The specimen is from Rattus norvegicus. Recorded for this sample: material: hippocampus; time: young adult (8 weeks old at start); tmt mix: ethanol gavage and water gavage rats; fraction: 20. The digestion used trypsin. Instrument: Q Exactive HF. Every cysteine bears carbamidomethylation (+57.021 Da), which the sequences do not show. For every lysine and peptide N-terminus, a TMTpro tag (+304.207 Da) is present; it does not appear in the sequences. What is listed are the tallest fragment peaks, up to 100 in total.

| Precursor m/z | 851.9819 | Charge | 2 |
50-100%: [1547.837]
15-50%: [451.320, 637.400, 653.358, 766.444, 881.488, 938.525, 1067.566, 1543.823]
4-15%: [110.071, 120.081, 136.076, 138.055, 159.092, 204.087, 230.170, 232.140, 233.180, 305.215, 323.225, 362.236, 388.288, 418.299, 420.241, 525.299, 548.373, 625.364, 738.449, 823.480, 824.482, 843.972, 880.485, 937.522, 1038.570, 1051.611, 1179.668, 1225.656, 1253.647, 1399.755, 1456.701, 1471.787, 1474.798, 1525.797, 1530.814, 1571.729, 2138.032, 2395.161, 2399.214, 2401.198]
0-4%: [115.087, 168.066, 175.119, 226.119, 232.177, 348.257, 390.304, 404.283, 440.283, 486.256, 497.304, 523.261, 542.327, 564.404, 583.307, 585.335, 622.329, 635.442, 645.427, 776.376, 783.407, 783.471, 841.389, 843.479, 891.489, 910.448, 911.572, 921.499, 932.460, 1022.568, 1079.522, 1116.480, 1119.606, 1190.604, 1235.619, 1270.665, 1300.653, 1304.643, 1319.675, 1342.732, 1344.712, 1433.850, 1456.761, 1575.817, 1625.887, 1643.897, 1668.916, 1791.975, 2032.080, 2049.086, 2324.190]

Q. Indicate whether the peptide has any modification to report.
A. No modification to report.

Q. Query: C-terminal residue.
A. Lysine, i.e. K.

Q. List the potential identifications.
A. GYQINWWK, 99%

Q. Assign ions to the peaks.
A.
451.32 y1
653.36 b3
637.40 y2
766.44 b4
880.49 b5
305.22 intact tag
525.30 b2
937.52 y4
823.48 y3
159.09 imm. W
362.24 b1
738.45 a4
136.08 imm. Y
625.36 a3
497.30 a2
1235.62 b7-NH3
Probable co-eluting peptide: LPLQLDDAIRPEVEGEEDGR (3+), giving y1 175.12, y2 232.14, y10 1116.48, y13 1456.70, y14 1571.73, y19 2138.03, b18 2324.19